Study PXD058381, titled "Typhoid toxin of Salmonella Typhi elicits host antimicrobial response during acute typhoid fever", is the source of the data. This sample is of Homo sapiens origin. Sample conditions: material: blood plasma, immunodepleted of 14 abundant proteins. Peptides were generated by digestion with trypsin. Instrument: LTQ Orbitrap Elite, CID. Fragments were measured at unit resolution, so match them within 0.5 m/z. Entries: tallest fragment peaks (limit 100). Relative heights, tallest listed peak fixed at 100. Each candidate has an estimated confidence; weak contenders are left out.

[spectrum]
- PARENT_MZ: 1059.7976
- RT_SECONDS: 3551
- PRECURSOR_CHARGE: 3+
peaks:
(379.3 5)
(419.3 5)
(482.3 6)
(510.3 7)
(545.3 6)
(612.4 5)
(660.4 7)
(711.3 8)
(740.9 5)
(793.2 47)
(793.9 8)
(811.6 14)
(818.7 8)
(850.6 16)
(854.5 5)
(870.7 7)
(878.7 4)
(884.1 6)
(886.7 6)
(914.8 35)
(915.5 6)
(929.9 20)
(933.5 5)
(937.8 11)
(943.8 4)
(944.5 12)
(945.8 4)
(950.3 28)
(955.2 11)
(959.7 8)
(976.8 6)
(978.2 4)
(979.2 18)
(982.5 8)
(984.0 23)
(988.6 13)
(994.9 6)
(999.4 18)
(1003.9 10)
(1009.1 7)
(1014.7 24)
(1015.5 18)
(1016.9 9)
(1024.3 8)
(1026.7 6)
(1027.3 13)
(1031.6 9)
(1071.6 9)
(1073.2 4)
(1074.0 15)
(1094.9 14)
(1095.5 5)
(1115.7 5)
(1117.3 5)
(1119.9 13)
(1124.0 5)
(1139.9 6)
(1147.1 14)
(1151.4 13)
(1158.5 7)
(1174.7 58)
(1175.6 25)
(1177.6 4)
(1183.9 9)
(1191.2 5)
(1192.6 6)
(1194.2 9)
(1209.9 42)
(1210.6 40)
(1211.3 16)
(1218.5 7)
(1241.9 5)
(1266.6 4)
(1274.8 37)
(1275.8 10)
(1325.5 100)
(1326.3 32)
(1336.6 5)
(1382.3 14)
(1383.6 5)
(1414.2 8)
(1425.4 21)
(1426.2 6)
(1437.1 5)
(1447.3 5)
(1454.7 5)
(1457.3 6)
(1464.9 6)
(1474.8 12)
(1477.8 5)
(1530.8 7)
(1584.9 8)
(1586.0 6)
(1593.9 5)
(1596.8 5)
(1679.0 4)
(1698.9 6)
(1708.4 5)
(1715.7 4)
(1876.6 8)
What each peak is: none made
Assignment: no peptide assigned
Measured neutral mass: 3176.371 Da